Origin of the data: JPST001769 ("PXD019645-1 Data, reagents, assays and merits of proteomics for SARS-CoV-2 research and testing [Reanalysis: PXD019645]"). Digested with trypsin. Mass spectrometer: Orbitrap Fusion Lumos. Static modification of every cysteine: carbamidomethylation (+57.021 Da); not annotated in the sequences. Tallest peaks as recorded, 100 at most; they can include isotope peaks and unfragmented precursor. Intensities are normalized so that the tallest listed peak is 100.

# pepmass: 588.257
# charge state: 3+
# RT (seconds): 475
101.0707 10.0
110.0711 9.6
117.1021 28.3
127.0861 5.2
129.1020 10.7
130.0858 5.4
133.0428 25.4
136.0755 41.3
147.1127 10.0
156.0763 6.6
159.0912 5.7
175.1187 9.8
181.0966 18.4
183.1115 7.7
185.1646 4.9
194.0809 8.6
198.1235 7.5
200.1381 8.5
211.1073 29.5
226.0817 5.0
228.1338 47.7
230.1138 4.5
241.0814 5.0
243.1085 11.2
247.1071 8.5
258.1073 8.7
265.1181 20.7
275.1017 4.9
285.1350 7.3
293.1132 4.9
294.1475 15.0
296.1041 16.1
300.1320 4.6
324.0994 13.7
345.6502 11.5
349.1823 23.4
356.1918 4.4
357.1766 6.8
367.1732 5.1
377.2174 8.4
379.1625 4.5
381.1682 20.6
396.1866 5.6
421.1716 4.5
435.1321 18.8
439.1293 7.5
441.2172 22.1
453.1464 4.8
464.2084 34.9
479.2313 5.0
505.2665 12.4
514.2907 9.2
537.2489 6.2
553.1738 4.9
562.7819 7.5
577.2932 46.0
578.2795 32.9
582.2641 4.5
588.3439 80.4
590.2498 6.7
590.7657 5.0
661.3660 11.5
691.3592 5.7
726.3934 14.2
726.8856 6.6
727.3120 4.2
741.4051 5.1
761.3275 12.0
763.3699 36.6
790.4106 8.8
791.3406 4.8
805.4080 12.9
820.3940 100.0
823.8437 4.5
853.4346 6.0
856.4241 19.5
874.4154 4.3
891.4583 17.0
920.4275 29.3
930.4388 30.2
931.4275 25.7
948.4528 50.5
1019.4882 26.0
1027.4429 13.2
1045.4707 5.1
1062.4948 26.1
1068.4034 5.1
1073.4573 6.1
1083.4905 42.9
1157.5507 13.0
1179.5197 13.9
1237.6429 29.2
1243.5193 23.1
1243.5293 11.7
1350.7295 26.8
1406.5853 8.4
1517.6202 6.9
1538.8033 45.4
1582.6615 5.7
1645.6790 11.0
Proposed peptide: VQEYCYDNIHFM(ox)K
Chance of being right: 99%
Lower-ranked matches: n/a
PTMs: oxidation on M12 | Theoretical neutral mass: 1761.7491 Da | Intensity explained: 33% | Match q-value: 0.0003 | Order taken from the database: V1-Q2
What each peak is: 147.1127 y1, 294.1475 y2, 441.2172 y3, 578.2795 y4, 691.3592 y5, 805.4080 y6, 920.4275 y7, 1083.4905 y8, 1243.5193 y9, 1406.5853 y10, 228.1338 b2, 357.1766 b3, 129.1020 y1-H2O, 130.0858 y1-NH3, 377.2174 y3-CH4SO, 741.4051 y6-CH4SO, 1019.4882 y8-CH4SO, 1179.5197 y9-CH4SO, 1517.6202 y11-H2O, 1645.6790 y12-H2O, 211.1073 b2-NH3, 200.1381 a2, 421.1716 QEY internal, 435.1321 EYC-H2O internal, 439.1293 CYD internal, 453.1464 EYC internal, 553.1738 CYDN internal, 101.0707 imm(Q), 110.0711 imm(H), 133.0428 imm(C(cam)), 136.0755 imm(Y)